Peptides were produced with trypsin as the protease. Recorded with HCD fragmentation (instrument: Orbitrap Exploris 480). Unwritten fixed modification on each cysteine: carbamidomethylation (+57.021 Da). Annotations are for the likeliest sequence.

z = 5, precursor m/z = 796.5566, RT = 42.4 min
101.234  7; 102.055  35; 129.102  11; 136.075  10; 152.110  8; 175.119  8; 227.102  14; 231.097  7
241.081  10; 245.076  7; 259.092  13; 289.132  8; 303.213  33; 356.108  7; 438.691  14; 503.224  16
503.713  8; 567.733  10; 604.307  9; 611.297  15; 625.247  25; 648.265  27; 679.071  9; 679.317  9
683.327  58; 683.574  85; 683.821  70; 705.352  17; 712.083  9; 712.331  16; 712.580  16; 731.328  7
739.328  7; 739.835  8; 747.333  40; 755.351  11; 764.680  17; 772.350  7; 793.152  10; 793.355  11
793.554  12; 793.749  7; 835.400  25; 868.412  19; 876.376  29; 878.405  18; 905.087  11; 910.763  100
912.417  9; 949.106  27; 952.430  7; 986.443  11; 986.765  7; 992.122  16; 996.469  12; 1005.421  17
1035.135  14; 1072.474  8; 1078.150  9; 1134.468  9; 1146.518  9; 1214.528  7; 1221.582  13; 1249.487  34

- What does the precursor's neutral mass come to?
  (m/z − 1.00728) × 5 = 3977.747 Da.

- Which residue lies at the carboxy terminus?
  R, that is, arginine.

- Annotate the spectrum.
  175.119 -> y1 +R, 303.213 -> y2 +K, 152.110 -> y2++, 604.307 -> y5 +EGD, 705.352 -> y6 +T, 868.412 -> y7 +Y, 996.469 -> y8 +Q, 1221.582 -> y10 +PQ, 611.297 -> y10++, 1146.518 -> y18++, 764.680 -> y18+++, 835.400 -> y20+++ +LV, 878.405 -> y21+++ +E, 910.763 -> y22+++ +P, 949.106 -> y23+++ +D, 992.122 -> y24+++ +E, 1035.135 -> y25+++ +E, 1078.150 -> y26+++ +E, 289.132 -> b2 +CK, 648.265 -> b5 +ETE, 747.333 -> b6 +V, 876.376 -> b7 +E, 438.691 -> b7++, 1005.421 -> b8 +E, 1134.468 -> b9 +E, 567.733 -> b9++, 1249.487 -> b10 +D, 625.247 -> b10++, 793.152 -> precursor-NH3^5, 227.102 -> int(PE), 231.097 -> int(ET), 241.081 -> int(EE-H2O), 245.076 -> int(ED), 259.092 -> int(EE), 102.055 -> imm(E), 136.075 -> imm(Y), 793.355 -> precursor-NH3^5 13C, 793.554 -> precursor-NH3^5 13C2, 793.749 -> precursor-NH3^5 13C3

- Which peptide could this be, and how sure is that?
  CKETEVEEEDPELVTCKHQCQQPQQYTEGDKR [0.99]

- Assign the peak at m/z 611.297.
  The m/z 611.297 peak is y10++, meaning the last 10 residues (PQQYTEGDKR), charge 2+.

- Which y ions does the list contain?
  y1, y2, y5, y6, y7, y8, y10, y18, y20, y21, y22, y23, y24, y25 and y26.

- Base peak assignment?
  Identity of m/z 910.763: y22+++ - the last 22 residues (PELVTCKHQCQQPQQYTEGDKR), charge 3+.